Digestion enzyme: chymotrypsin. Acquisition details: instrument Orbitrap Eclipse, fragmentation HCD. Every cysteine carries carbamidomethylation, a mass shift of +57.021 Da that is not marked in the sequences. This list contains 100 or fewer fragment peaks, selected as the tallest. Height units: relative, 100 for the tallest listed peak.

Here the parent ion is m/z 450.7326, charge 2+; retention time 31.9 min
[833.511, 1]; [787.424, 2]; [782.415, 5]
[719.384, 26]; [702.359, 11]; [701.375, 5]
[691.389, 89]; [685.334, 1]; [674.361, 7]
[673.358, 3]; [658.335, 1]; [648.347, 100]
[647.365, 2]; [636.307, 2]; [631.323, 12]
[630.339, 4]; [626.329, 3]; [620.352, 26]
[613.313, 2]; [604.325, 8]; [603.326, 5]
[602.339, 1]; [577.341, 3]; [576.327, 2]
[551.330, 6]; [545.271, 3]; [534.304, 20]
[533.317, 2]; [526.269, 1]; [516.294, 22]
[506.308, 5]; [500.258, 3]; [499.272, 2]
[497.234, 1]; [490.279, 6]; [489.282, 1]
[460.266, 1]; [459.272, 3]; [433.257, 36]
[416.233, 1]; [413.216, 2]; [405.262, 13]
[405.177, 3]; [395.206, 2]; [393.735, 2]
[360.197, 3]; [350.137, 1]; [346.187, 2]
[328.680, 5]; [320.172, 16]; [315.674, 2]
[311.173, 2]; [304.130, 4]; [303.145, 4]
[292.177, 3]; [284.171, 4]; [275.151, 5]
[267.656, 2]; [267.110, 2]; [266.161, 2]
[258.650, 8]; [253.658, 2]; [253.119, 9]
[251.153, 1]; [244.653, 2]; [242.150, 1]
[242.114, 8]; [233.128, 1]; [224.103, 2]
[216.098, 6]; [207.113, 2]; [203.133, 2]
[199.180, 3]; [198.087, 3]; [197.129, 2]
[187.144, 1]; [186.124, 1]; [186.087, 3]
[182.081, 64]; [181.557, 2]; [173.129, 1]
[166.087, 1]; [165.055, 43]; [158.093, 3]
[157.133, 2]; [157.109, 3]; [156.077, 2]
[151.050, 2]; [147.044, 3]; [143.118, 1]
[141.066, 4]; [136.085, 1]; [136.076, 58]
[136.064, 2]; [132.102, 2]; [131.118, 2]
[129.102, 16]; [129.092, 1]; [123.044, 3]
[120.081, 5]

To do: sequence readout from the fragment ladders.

Precursor record: m/z 450.7326 | charge 2+ | neutral mass 899.451 Da.

b series, read from the N-terminus, beginning at a proton (1.007):
b2 320.172: +319.165 = a gap (could be R + Y, in either order)
b3 433.257: +113.085 = L/I
b4 534.304: +101.047 = T
b5 648.347: +114.043 = N
b6 719.384: +71.037 = A
How far from the last b ion to MH+ minus water? 163.06 = Y

What the steps support is {319.165}LTNAY; they leave the rest open. Leu and Ile weigh the same, so both are written L.

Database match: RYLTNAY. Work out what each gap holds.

319.165 Da is RY, whose residues add up to 319.164.
Whole peptide: calculated 899.450 Da, measured 899.451.

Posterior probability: 99%
Annotation: imm. Y (136.076) | internal-NA-28 (158.093) | y1 (182.081) | internal-NA (186.087) | internal-TN-18 (198.087) | internal-TN (216.098) | y2 (253.119) | b4-18(2+) (258.650) | b4(2+) (267.656) | a2 (292.177) | b2-17 (303.145) | b5-18(2+) (315.674) | b2 (320.172) | y3-17 (350.137) | b6(2+) (360.197) | a3 (405.262) | b3-17 (416.233) | b3 (433.257) | a4 (506.308) | b4-18 (516.294) | b4 (534.304) | a5 (620.352) | b5-18 (630.339) | b5-17 (631.323) | b5 (648.347) | a6 (691.389) | b6-18 (701.375) | b6-17 (702.359) | b6 (719.384)